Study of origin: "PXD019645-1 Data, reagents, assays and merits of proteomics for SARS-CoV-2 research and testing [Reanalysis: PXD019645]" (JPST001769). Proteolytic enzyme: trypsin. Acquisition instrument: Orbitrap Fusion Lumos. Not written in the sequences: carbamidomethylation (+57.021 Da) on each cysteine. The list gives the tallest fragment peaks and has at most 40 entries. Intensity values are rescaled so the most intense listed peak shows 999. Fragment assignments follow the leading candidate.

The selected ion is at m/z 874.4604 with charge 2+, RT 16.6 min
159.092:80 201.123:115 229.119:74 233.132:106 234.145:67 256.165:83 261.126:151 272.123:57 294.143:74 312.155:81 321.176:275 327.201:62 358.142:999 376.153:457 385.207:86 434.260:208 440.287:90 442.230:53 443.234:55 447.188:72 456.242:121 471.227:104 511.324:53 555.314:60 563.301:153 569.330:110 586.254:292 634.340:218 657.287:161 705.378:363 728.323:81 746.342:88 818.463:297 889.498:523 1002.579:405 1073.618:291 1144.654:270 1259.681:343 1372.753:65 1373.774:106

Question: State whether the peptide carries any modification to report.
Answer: Yes, record oxidation on M3.

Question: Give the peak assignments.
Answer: y2+ = 234.145, y3+ = 321.176, y4+ = 434.260, y5+ = 563.301, y6+ = 634.340, y7+ = 705.378, y8+ = 818.463, y9+ = 889.498, y10+ = 1002.579, y11+ = 1073.618, y12+ = 1144.654, y13+ = 1259.681, y14+ = 1372.753, b2+ = 229.119, b3+ = 376.153, b7+ = 746.342, b3-CH4SO+ = 312.155, b3-H2O+ = 358.142, b4-H2O+ = 471.227, b5-H2O+ = 586.254, b6-H2O+ = 657.287, b7-H2O+ = 728.323, a2+ = 201.123, internal-M(+15.99)L-CO = 233.132, internal-AAL = 256.165, internal-M(+15.99)L = 261.126, internal-AAE = 272.123, internal-AALA = 327.201, internal-LAAE = 385.207, internal-M(+15.99)LDA = 447.188

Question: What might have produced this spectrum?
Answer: EVM(+15.99)LDAALALAAEISSK
Estimated confidence: 0.99
Also possible: none found

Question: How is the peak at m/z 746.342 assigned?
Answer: m/z 746.342 is labelled b7+, which refers to the first 7 residues (EVMLDAA), charge 1+.